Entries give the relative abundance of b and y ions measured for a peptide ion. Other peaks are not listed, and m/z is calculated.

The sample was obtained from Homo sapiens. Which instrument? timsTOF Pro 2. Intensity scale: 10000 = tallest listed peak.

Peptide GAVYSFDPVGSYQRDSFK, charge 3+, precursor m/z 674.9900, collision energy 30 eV
	228.134 = 2542 "b3"
	294.181 = 2316 "y2"
	381.213 = 1968 "y3"
	391.198 = 2111 "b4"
	478.230 = 3013 "b5"
	544.262 = 1700 "y9²⁺"
	593.796 = 2952 "y10²⁺"
	625.298 = 1865 "b6"
	642.323 = 5801 "y11²⁺"
	699.836 = 3340 "y12²⁺"
	740.325 = 2479 "b7"
	773.370 = 2336 "y13²⁺"
	816.886 = 10000 "y14²⁺"
	898.418 = 5493 "y15²⁺"
	943.463 = 1004 "y7"
	947.952 = 3237 "y16²⁺"
	1087.517 = 225 "y9"

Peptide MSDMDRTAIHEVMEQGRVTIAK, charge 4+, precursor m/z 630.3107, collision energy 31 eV
	372.740 = 7158 "y7²⁺"
	436.769 = 8252 "y8²⁺"
	454.684 = 4917 "b8²⁺"
	501.291 = 10000 "y9²⁺"
	566.811 = 6230 "y10²⁺"
	579.755 = 4863 "b10²⁺"
	616.345 = 9233 "y11²⁺"
	644.276 = 4373 "b11²⁺"
	680.866 = 5576 "y12²⁺"
	687.451 = 1803 "y6"
	693.811 = 9619 "b12²⁺"
	744.473 = 3059 "y7"
	749.396 = 5576 "y13²⁺"
	823.852 = 5684 "b14²⁺"
	837.323 = 2678 "b7"
	872.531 = 1913 "y8"
	908.360 = 5957 "b8"
	994.443 = 4646 "b17²⁺"
	1001.574 = 7051 "y9"
	1021.444 = 7598 "b9"
	1043.977 = 5903 "b18²⁺"
	1094.501 = 4316 "b19²⁺"
	1132.614 = 2350 "y10"
	1360.725 = 2622 "y12"

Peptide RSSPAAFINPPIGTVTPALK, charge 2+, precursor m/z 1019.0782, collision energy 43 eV
	428.287 = 4785 "y4"
	529.334 = 10000 "y5"
	717.368 = 8120 "b7"
	786.472 = 6836 "y8"
	830.452 = 5728 "b8"
	944.495 = 7437 "b9"
	1093.662 = 6665 "y11"

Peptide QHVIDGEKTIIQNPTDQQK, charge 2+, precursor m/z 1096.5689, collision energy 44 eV
	403.230 = 8442 "y3"
	593.304 = 10000 "b5"
	716.357 = 6606 "y6"
	779.368 = 7612 "b7"
	958.459 = 5322 "y8"
	1008.511 = 5322 "b9"
	1234.679 = 3027 "b11"
	1599.834 = 3945 "y14"

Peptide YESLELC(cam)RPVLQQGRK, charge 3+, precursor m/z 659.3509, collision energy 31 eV
	293.113 = 4824 "b2"
	308.680 = 752 "y5²⁺"
	360.235 = 745 "y3"
	365.222 = 862 "y6²⁺"
	380.145 = 2920 "b3"
	463.283 = 604 "y8²⁺"
	488.294 = 647 "y4"
	493.229 = 782 "b4"
	526.247 = 1152 "b8²⁺"
	541.333 = 1195 "y9²⁺"
	574.774 = 1393 "b9²⁺"
	616.353 = 1257 "y5"
	621.348 = 1472 "y10²⁺"
	622.272 = 1337 "b5"
	624.308 = 752 "b10²⁺"
	677.890 = 5396 "y11²⁺"
	680.850 = 684 "b11²⁺"
	729.437 = 1183 "y6"
	735.356 = 629 "b6"
	742.412 = 10000 "y12²⁺"
	744.879 = 622 "b12²⁺"
	798.954 = 2786 "y13²⁺"
	828.505 = 388 "y7"
	842.470 = 2644 "y14²⁺"
	895.387 = 481 "b7"
	906.991 = 3506 "y15²⁺"
	925.558 = 536 "y8"
	1051.488 = 622 "b8"
	1247.609 = 591 "b10"

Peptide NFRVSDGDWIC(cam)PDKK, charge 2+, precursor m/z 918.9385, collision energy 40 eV
	647.318 = 10000 "y5"
	719.347 = 4897 "b6"
	776.369 = 6836 "b7"
	891.396 = 8569 "b8"
	946.482 = 3979 "y7"
	1118.530 = 7651 "y9"
	1350.590 = 8672 "b11"
	1562.669 = 1224 "b13"

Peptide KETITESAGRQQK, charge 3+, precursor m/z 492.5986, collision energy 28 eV
	280.169 = 3088 "y4²⁺"
	387.714 = 4211 "y7²⁺"
	472.277 = 1544 "b4"
	609.826 = 4702 "y11²⁺"
	616.353 = 3508 "y5"
	665.341 = 10000 "b12²⁺"
	674.347 = 3999 "y12²⁺"
	687.390 = 4175 "y6"
	774.422 = 2140 "y7"
	903.464 = 2386 "y8"
	1004.512 = 4106 "y9"

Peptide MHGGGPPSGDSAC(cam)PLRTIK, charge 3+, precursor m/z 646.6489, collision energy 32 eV
	326.128 = 8828 "b3"
	537.224 = 4075 "b6"
	630.430 = 4629 "y5"
	749.888 = 4568 "y14²⁺"
	835.420 = 10000 "y17²⁺"
	1045.582 = 3889 "y9"
	1211.457 = 3210 "b13"

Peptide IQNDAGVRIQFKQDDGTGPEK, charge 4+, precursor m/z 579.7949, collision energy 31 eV
	242.150 = 4805 "b2"
	276.155 = 9092 "y2"
	356.193 = 6040 "b3"
	373.208 = 3831 "y3"
	430.230 = 5845 "y4"
	473.709 = 10000 "y9²⁺"
	484.270 = 7661 "b9²⁺"
	531.277 = 7339 "y5"
	588.299 = 5781 "y6"
	703.326 = 3831 "y7"
	818.353 = 3247 "y8"
	854.448 = 4609 "b8"
	887.958 = 6431 "y16²⁺"
	923.476 = 4934 "y17²⁺"
	946.411 = 5132 "y9"
	980.990 = 7793 "y18²⁺"
	1074.506 = 3896 "y10"
	1221.575 = 3118 "y11"
	1242.659 = 2208 "b11"

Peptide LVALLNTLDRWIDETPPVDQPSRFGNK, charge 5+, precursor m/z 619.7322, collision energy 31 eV
	284.197 = 8115 "b3"
	397.281 = 4844 "b4"
	467.249 = 9497 "y8²⁺"
	510.365 = 4465 "b5"
	524.762 = 5029 "y9²⁺"
	574.296 = 10000 "y10²⁺"
	621.347 = 9307 "y5"
	622.823 = 8428 "y11²⁺"
	671.349 = 6855 "y12²⁺"
	708.379 = 8491 "y6"
	721.873 = 9624 "y13²⁺"
	786.394 = 6099 "y14²⁺"
	805.432 = 5786 "y7"
	933.490 = 4780 "y8"
	1048.517 = 1257 "y9"
	1109.668 = 692 "b10"
	1147.585 = 4150 "y10"
	1237.650 = 2515 "b22²⁺"
	1244.638 = 3081 "y11"
	1295.747 = 4087 "b11"